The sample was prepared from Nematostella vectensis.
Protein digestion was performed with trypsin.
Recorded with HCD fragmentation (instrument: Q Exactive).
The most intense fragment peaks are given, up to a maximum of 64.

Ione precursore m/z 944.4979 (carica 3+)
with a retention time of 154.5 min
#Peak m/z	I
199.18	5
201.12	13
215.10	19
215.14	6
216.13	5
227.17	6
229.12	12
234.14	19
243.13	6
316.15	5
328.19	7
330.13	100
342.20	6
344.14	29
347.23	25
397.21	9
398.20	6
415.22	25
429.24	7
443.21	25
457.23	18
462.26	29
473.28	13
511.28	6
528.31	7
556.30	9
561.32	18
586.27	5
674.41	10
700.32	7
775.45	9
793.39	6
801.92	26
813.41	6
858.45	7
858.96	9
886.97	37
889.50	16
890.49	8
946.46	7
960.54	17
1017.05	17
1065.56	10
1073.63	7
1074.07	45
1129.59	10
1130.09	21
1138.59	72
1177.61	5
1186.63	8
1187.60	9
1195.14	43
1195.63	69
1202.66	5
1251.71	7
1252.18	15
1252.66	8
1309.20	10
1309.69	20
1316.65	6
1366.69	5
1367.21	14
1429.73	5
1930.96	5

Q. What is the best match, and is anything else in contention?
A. VDDLLENFLGIRDEELANTLVDLSK, probability 0.99

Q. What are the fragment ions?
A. 330.13 is b3, 1138.59 is y20(2+), 1195.63 is y21(2+) iso1, 1074.07 is y19(2+), 1195.14 is y21(2+), 886.97 is y16(2+), 344.14 is DDL internal, 462.26 is y4, 801.92 is y14(2+), 415.22 is a4, 443.21 is b4, 347.23 is y3, 1130.09 is y20-17(2+), 1309.69 is y23(2+) iso1, 234.14 is y2, 215.10 is b2, 561.32 is y5, 457.23 is DDLL internal, 960.54 is y9, 1017.05 is y18(2+), 889.50 is y8, 201.12 is LS internal, 229.12 is DL internal, 1065.56 is y19-17(2+), 674.41 is y6, 1309.20 is y23(2+), 1129.59 is y20-18(2+), 775.45 is y7, 556.30 is b5, 1186.63 is y21-17(2+), 1073.63 is y10, 946.46 is b8, 328.19 is LVD internal, 528.31 is y10-18(2+), 429.24 is TLVD internal, 215.14 is TL internal, 243.13 is LE internal, 793.39 is y14-17(2+), 227.17 is LL internal, 1366.69 is y24(2+), 199.18 is LL-28 internal, 316.15 is DLS internal, 1202.66 is y11, 1429.73 is y13-17, 216.13 is y2-18

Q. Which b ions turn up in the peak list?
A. b2, b3, b4, b5 and b8.